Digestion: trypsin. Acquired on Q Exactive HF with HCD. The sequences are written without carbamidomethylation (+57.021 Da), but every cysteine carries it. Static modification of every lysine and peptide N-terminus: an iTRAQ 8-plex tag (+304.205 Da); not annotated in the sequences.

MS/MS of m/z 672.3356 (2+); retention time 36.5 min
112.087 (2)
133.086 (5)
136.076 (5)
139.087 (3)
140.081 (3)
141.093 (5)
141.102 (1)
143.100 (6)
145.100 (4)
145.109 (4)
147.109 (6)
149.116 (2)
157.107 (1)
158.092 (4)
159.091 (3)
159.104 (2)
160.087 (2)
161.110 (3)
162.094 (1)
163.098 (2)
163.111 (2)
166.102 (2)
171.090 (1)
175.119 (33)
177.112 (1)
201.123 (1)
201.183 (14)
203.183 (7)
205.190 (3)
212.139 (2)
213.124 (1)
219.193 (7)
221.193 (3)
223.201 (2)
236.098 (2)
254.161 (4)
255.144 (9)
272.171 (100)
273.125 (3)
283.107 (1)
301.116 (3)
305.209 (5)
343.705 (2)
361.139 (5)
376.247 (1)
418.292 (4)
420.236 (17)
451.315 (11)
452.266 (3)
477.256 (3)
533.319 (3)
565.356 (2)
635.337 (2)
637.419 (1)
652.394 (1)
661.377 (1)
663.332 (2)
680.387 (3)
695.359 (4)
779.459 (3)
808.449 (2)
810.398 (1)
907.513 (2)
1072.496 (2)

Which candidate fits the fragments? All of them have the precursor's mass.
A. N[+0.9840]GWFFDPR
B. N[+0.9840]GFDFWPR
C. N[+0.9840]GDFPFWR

A = N[+0.9840]GWFFDPR.

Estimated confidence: confident
Ion assignments:
immonium R-NH3	112.09
y1-H2O	157.11
y1-NH3	158.09
immonium W	159.09
y1	175.12
y2-H2O	254.16
y2-NH3	255.14
y2	272.17
tag ion	305.21
b1	420.24
b2	477.26
a3	635.34
b3	663.33
b4	810.40
b6	1072.50